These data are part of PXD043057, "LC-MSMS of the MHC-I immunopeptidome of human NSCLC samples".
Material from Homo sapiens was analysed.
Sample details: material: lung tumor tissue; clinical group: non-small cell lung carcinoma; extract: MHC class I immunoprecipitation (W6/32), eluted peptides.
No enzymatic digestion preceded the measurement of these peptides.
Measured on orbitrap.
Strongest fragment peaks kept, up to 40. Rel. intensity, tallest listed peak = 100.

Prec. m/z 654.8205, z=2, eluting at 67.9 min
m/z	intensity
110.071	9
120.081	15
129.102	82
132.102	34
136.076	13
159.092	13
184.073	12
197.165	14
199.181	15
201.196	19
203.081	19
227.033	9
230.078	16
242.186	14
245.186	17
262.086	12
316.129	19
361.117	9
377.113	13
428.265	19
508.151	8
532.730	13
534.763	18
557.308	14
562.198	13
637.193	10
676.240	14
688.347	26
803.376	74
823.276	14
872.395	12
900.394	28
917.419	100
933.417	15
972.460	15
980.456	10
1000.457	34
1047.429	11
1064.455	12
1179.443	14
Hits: {"KLWEMDNM[+15.9949]LI": 0.99}
Elemental formula: C58H93N13O17S2
Monoisotopic mass: 1307.6254 Da
Share of listed intensity explained: 60%
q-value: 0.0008
Fragment ions:
mz,ion
132.102,y1
245.186,y2
242.186,b2
428.265,b3
557.308,b4
688.347,b5
803.376,b6
917.419,b7
1064.455,b8
532.730,b8++
900.394,b7-NH3
1000.457,b8-CH4SO
1047.429,b8-NH3
230.078,internal DN
262.086,internal NM[+15.9949]
316.129,internal WE
361.117,internal MDN
377.113,internal DNM[+15.9949]
508.151,internal MDNM[+15.9949]
562.198,internal WEMD
159.092,imm. W